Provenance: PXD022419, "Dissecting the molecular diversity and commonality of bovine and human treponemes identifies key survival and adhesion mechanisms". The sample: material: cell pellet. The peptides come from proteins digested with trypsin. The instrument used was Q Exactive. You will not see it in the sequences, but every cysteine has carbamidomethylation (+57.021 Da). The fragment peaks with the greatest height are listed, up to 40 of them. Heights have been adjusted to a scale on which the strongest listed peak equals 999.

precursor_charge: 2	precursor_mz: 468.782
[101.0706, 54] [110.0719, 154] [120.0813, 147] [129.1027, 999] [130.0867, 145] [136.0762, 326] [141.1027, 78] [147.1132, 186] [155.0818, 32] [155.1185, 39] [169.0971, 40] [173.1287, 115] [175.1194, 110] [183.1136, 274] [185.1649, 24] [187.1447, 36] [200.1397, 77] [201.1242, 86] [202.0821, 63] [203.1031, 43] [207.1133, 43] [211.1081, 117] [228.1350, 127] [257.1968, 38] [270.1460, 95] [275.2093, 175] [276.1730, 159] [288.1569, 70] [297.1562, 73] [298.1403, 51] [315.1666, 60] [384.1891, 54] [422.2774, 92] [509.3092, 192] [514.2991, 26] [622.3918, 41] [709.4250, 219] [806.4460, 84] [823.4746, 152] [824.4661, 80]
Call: LNSLSFKK
ID confidence: near certain
Modified residues: none
Elemental formula: C43H73N11O12
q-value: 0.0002
Source protein: Carbamoyltransferase YgeW (HMPREF9195_00459, A0AA87TH88)
Residues: 12-19
Measured neutral mass: 935.549 Da
Annotation:
[101.0706, 54](unassigned) [110.0719, 154](unassigned) [120.0813, 147](imm. F) [129.1027, 999](y1-H2O) [130.0867, 145](y1-NH3) [136.0762, 326](unassigned) [141.1027, 78](unassigned) [147.1132, 186](y1) [155.0818, 32](unassigned) [155.1185, 39](unassigned) [169.0971, 40](unassigned) [173.1287, 115](unassigned) [175.1194, 110](unassigned) [183.1136, 274](unassigned) [185.1649, 24](unassigned) [187.1447, 36](unassigned) [200.1397, 77](a2) [201.1242, 86](unassigned) [202.0821, 63](unassigned) [203.1031, 43](unassigned) [207.1133, 43](unassigned) [211.1081, 117](b2-NH3) [228.1350, 127](b2) [257.1968, 38](y2-H2O) [270.1460, 95](int. SLS-H2O) [275.2093, 175](y2) [276.1730, 159](unassigned) [288.1569, 70](int. SLS) [297.1562, 73](b3-H2O) [298.1403, 51](b3-NH3) [315.1666, 60](b3) [384.1891, 54](unassigned) [422.2774, 92](y3) [509.3092, 192](y4) [514.2991, 26](unassigned) [622.3918, 41](y5) [709.4250, 219](y6) [806.4460, 84](y7-NH3) [823.4746, 152](y7) [824.4661, 80](unassigned)